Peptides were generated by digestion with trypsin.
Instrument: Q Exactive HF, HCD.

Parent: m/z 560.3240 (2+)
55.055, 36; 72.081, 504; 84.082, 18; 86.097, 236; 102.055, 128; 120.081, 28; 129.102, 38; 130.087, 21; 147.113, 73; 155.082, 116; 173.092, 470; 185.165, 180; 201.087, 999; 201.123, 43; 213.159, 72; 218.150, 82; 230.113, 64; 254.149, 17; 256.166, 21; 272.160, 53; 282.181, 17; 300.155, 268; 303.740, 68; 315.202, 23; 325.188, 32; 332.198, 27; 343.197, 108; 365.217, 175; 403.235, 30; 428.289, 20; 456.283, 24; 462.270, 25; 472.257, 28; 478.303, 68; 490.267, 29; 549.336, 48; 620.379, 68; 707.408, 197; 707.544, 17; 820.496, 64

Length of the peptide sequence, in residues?
11 amino acid residues.

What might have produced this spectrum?
#1 AEVLSAALFAK, 99%

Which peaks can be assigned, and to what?
mz,ion
72.08,imm(V)
84.08,imm(K-NH3)
86.10,imm(L/I)
102.06,imm(E)
120.08,imm(F)
129.10,y(1)-H2O
130.09,y(1)-NH3
147.11,y(1)
173.09,a(2)
185.17,internal-VL-CO
201.09,b(2)
201.12,y(2)-NH3
213.16,internal-VL
218.15,y(2)
230.11,internal-SAA
256.17,internal-AAL
272.16,a(3)
300.16,b(3)
332.20,internal-ALF
343.20,internal-LSAA
365.22,y(3)
403.24,internal-AALF
478.30,y(4)
549.34,y(5)
620.38,y(6)
707.41,y(7)
820.50,y(8)

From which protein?
Aminopeptidase (R53137_KAKDMLNK_01322, A0ABM9MZI2), residues 640 to 650 (shared; other genes: 1).

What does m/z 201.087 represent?
For m/z 201.087, the assignment is b(2): the first 2 residues (AE), charge 1+.

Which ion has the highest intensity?
m/z 201.087 is b(2): the first 2 residues (AE), charge 1+.